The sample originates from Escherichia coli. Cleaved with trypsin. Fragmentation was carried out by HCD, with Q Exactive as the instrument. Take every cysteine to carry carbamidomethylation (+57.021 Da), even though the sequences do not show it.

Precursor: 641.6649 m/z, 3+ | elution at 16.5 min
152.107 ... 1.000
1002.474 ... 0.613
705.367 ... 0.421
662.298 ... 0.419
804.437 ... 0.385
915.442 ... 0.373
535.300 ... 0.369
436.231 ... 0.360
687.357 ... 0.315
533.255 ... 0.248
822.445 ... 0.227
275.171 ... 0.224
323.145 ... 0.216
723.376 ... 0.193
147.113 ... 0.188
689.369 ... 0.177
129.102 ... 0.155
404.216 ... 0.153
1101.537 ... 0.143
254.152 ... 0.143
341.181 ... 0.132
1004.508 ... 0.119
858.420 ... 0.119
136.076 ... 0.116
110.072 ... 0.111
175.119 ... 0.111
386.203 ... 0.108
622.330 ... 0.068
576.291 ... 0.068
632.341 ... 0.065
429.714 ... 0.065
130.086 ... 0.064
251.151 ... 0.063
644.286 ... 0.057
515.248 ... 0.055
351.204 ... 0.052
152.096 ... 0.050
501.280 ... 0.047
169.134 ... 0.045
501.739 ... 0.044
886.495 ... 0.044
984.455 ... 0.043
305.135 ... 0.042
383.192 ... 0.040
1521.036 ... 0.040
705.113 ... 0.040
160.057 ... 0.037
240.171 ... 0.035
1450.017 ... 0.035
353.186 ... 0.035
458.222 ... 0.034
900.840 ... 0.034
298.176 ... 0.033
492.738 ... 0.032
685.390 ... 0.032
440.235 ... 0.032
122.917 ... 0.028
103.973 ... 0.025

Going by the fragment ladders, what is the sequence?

At charge 3+, a precursor m/z of 641.6649 gives a neutral mass of 1921.973 Da.

Stepping through the y ions from the C-terminus, beginning from water plus a proton (19.018):
y1 147.113: +128.095 = K
y ion 275.171: +128.058 = possibly Q, or A + G
y ion 404.216: +129.045 = E
y ion 533.255: +129.039 = E
y ion 662.298: +129.043 = E
y ion 858.420: +196.122 = possibly P + V
y ion 915.442: +57.022 = G
y ion 1002.474: +87.032 = S
y ion 1101.537: +99.063 = V
Delta (MH+ - last y): 821.44 = a gap that this step does not resolve

The b series goes from the N-terminus, and its starting value is a proton (1.007):
b ion 323.145: +322.138 = a gap that this step does not resolve
b ion 436.231: +113.086 = L/I
b ion 535.300: +99.069 = V
b ion 622.330: +87.030 = S
b ion 723.376: +101.046 = T
b ion 822.445: +99.069 = V

These singly charged ions give only part of the sequence: [322.138 Da]LVSTVVSG[196.122 Da]EEE[128.058 Da]K. L = Leu or Ile.

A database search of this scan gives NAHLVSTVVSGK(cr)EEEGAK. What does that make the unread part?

NAH weighs 322.139, for the gap of 322.138.
K(cr) weighs 196.121, for the gap of 196.122.
GA weighs 128.059, for the gap of 128.058.
Calculated mass 1921.975 Da; observed 1921.973 Da.

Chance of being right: 0.99
Ion assignments: 110.072 -> imm(H), 129.102 -> y1-H2O, 130.086 -> y1-NH3, 147.113 -> y1, 251.151 -> int(HL), 254.152 -> int(GK(cr)), 275.171 -> y3, 305.135 -> b3-H2O, 323.145 -> b3, 341.181 -> int(SGK(cr)), 353.186 -> b7-H2O++, 383.192 -> int(GK(cr)E), 386.203 -> y4-H2O, 404.216 -> y4, 429.714 -> y7++, 436.231 -> b4, 458.222 -> y8++, 492.738 -> y9-H2O++, 501.739 -> y9++, 515.248 -> y5-H2O, 533.255 -> y5, 535.300 -> b5, 622.330 -> b6, 644.286 -> y6-H2O, 662.298 -> y6, 687.357 -> b13-NH3++, 705.367 -> b7-H2O, 723.376 -> b7, 804.437 -> b8-H2O, 822.445 -> b8, 858.420 -> y7, 915.442 -> y8, 984.455 -> y9-H2O, 1002.474 -> y9, 1101.537 -> y10